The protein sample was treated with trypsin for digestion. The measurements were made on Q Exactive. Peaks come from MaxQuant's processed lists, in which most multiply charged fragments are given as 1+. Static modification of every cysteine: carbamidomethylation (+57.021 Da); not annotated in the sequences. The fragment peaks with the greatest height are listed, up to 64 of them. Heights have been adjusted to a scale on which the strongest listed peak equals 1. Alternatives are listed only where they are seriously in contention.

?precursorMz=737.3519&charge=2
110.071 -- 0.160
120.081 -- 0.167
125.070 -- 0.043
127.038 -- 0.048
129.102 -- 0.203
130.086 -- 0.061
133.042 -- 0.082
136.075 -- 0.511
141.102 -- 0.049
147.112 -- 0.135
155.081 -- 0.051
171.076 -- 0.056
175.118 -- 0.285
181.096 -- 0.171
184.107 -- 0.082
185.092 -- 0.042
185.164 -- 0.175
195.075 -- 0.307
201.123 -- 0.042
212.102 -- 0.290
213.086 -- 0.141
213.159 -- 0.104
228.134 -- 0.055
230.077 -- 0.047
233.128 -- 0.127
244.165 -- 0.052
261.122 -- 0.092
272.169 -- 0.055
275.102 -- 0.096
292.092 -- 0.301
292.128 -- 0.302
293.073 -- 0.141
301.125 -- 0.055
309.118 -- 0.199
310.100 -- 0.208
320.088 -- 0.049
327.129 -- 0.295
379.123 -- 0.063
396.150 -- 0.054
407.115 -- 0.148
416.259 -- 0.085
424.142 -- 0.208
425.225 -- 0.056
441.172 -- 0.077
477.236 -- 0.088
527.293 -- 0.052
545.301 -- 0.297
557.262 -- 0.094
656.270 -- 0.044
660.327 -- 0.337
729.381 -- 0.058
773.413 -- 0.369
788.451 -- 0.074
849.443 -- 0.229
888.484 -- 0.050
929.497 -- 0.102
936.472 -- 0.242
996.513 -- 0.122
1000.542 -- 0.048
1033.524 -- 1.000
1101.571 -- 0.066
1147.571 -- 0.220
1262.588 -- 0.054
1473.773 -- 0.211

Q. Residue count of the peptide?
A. It contains 12 residues.

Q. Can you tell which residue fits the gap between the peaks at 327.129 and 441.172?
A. Observed difference: 114.043. Matching residue: asparagine (N). Residue mass: 114.043.

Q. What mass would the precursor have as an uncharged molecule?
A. 1472.689 Da, where the mass equals 2 times (m/z − 1.00728).

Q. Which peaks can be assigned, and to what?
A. 136.075 = imm(Y), 175.118 = y1, 184.107 = a2, 185.092 = internal-PD-CO, 195.075 = b2-NH3, 212.102 = b2, 213.086 = internal-PD, 230.077 = internal-DN, 233.128 = internal-PY-CO, 261.122 = internal-PY, 309.118 = b3-H2O, 310.100 = b3-NH3, 327.129 = b3, 416.259 = y3, 424.142 = b4-NH3, 441.172 = b4, 527.293 = y4-H2O, 545.301 = y4, 660.327 = y5, 773.413 = y6, 936.472 = y7, 1033.524 = y8, 1147.571 = y9, 1262.588 = y10

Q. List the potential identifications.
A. NPDNPYIDEQLR, 99%

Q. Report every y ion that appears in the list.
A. y1, y3, y4, y5, y6, y7, y8, y9 and y10.

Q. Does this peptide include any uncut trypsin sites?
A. None were missed.